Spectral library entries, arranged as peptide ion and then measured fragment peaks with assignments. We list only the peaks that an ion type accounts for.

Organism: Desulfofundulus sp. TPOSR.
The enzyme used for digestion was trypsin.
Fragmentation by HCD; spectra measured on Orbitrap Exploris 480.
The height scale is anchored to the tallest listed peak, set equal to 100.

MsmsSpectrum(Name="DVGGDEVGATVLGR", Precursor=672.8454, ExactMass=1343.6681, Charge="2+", data=[
    (102.056, 9, "immonium E"),
    (175.120, 13, "y1+"),
    (187.109, 100, "a2+"),
    (201.125, 8, "internal TV"),
    (215.103, 33, "b2+"),
    (230.077, 14, "internal GGD"),
    (232.143, 17, "y2+"),
    (245.078, 12, "internal DE"),
    (272.127, 13, "b3+"),
    (329.146, 11, "b4+"),
    (345.225, 13, "y3+"),
    (359.123, 15, "internal GGDE"),
    (426.155, 8, "b5-H2O+"),
    (444.181, 10, "b5+"),
    (444.299, 12, "y4+"),
    (545.343, 25, "y5+"),
    (555.212, 9, "b6-H2O+"),
    (573.215, 15, "b6+"),
    (616.385, 21, "y6+"),
    (772.470, 68, "y8+"),
    (901.514, 35, "y9+"),
    (1016.537, 30, "y10+"),
    (1073.567, 25, "y11+"),
    (1130.582, 87, "y12+")
])
Confidence: confident, 99%